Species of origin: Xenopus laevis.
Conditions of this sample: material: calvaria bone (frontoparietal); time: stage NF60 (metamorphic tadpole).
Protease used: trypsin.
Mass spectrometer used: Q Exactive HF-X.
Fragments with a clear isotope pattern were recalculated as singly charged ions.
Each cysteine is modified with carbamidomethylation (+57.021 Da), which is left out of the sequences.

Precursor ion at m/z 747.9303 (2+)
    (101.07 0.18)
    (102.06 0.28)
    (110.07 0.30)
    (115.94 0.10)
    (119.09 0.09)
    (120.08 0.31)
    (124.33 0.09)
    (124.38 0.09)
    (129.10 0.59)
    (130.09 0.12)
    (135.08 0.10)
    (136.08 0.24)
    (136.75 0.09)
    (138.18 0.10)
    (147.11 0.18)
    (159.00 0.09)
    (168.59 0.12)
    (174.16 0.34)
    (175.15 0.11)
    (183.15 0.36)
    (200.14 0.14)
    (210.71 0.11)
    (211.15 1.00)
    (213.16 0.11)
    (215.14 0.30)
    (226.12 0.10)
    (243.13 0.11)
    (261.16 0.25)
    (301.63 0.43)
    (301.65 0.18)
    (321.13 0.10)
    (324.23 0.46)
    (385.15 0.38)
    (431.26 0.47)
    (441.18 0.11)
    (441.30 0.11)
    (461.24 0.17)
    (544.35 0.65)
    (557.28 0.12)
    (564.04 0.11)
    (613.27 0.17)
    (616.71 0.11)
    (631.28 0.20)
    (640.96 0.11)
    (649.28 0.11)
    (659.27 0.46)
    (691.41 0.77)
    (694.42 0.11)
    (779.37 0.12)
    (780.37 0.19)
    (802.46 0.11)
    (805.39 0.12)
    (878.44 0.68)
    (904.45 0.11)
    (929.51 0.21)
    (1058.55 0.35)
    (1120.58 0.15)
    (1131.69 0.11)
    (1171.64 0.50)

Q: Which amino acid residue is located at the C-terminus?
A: K, that is, lysine.

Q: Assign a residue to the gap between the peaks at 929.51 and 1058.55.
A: The distance between the peaks is 129.04, which fits the residue mass of glutamate (E), 129.04.

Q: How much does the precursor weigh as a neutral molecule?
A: The expression (m/z − 1.00728) × 2 evaluates to 1493.846 Da.

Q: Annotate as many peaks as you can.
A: 211.15 = b2 | 129.10 = y1-H2O | 1171.64 = y10 | 324.23 = b3 | 183.15 = a2 | 1058.55 = y9 | 102.06 = E immonium | 261.16 = y2 | 929.51 = y8 | 147.11 = y1 | 101.07 = Q immonium | 461.24 = y4 | 130.09 = y1-NH3 | 694.42 = b6

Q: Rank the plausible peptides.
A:
1. LPLLEQLNLAENK	confident

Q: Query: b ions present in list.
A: b2, b3 and b6.

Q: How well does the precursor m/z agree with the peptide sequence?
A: We calculate m/z 747.9299, so the error is +0.5 ppm.

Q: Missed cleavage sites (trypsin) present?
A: No site was missed.